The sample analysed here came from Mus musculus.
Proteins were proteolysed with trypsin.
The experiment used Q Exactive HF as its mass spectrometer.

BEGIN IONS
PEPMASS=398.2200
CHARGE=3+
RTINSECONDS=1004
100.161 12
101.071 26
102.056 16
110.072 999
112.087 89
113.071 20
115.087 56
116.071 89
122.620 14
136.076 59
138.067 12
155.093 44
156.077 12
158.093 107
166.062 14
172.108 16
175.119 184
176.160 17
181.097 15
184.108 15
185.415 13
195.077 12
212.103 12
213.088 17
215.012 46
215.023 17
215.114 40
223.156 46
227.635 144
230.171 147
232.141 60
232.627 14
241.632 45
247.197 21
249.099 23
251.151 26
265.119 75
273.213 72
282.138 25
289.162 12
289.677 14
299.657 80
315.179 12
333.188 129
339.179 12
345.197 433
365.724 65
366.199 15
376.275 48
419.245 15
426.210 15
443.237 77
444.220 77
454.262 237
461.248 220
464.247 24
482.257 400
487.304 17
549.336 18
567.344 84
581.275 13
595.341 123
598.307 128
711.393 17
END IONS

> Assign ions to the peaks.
{"immonium Q": 101.071, "immonium H": 110.072, "immonium R-NH3": 112.087, "y1-NH3": 158.093, "y1": 175.119, "y2-NH3": 215.114, "internal-HL-CO": 223.156, "cleaved tag": 230.171, "y2": 232.141, "b2-H2O++": 232.627, "b2++": 241.632, "internal-HL": 251.151, "y5++": 299.657, "y3-H2O": 315.179, "y3": 333.188, "b1": 345.197, "y4-H2O": 443.237, "y4-NH3": 444.220, "a2": 454.262, "y4": 461.248, "b2-H2O": 464.247, "b2": 482.257, "a3": 567.344, "y5-NH3": 581.275, "b3": 595.341, "y5": 598.307, "y6": 711.393}

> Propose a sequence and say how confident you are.
(tmt)-DHLHQTGR, probability 99%

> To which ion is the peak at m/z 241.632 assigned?
m/z 241.632: b2++, the first 2 residues (DH), charge 2+.

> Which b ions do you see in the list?
b1, b2 and b3.